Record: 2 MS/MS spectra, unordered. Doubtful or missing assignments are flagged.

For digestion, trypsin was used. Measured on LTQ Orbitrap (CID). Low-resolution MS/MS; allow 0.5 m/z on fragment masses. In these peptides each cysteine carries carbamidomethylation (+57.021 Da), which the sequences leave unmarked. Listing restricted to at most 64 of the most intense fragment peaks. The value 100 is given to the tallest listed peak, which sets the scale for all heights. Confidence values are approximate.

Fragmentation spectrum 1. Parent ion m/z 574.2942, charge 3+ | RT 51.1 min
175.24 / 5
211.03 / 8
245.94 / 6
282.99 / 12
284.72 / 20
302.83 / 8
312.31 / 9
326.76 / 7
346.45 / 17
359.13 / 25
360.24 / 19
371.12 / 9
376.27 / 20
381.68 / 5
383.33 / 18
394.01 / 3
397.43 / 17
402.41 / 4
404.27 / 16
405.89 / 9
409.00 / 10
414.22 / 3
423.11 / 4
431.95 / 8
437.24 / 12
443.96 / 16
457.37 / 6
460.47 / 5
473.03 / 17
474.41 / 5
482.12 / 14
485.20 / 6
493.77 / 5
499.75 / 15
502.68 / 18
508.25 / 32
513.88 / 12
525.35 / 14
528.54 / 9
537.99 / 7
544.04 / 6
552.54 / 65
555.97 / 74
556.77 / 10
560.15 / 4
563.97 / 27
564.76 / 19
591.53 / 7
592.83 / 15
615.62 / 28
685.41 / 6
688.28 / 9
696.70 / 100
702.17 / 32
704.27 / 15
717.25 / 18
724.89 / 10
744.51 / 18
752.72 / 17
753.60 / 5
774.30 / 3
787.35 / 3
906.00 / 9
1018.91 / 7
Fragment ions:
175.24  y1
312.31  y2
383.33  y3
482.12  y4
326.76  y6++
404.27  b7++
563.97  b10++
744.51  y13-H2O++
702.17  b6-H2O
696.70  b13-H2O++ or b13-NH3++
Peptide: SKDEPYSVYGLVAHR (80%)

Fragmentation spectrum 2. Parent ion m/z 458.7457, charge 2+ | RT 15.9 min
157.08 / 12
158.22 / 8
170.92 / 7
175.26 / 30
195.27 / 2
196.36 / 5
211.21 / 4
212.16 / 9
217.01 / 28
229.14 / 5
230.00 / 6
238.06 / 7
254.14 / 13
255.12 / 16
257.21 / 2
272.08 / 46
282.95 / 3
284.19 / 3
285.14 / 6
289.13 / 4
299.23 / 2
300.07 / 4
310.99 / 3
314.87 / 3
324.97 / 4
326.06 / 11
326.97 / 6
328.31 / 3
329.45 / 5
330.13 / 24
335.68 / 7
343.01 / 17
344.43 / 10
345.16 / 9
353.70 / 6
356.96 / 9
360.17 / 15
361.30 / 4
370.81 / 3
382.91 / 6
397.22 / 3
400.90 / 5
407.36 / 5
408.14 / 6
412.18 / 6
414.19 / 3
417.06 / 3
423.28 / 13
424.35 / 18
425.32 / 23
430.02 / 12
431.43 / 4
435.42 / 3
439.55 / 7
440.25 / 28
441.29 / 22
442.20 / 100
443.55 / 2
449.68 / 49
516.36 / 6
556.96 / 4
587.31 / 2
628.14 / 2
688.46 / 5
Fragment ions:
175.26  y1
289.13  y2
344.43  y6++
230.00  b2
343.01  b3
442.20  b4
628.14  b6
157.08  y1-H2O
272.08  y2-NH3
212.16  b2-H2O
326.06  b3-NH3
424.35  b4-H2O
425.32  b4-NH3
449.68  prec-H2O++
Peptide: TQLVGENR (40%)